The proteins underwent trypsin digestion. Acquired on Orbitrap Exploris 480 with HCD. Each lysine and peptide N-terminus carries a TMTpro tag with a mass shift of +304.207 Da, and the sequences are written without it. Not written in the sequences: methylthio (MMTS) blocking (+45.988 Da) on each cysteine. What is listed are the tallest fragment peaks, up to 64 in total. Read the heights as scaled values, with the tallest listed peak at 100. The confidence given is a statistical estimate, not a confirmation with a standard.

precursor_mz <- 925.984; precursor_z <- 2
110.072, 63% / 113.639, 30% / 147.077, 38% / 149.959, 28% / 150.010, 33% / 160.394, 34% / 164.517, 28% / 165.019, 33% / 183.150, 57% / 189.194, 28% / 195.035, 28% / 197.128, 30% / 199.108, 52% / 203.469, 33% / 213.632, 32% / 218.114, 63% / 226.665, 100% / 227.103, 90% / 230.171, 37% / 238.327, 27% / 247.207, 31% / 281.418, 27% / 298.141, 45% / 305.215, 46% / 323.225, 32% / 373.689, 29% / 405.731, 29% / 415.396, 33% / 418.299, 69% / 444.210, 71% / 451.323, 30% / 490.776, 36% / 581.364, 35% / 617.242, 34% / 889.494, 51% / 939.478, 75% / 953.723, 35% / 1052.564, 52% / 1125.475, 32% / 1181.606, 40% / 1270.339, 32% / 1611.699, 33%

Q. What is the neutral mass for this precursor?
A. In daltons, 1849.953, from (m/z − 1.00728) × 2.

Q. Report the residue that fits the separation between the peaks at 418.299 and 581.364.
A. With a residue mass of 163.063, tyrosine (Y) matches the gap of 163.065.

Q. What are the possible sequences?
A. IYGADDIELLPEAQ
Confidence: 99%
Close rivals: nothing close

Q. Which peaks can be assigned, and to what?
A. {"147.077": "y1", "218.114": "y2", "444.210": "y4", "418.299": "b1", "581.364": "b2", "939.478": "b6", "1052.564": "b7", "1181.606": "b8", "298.141": "internal-PEA", "305.215": "cleaved tag"}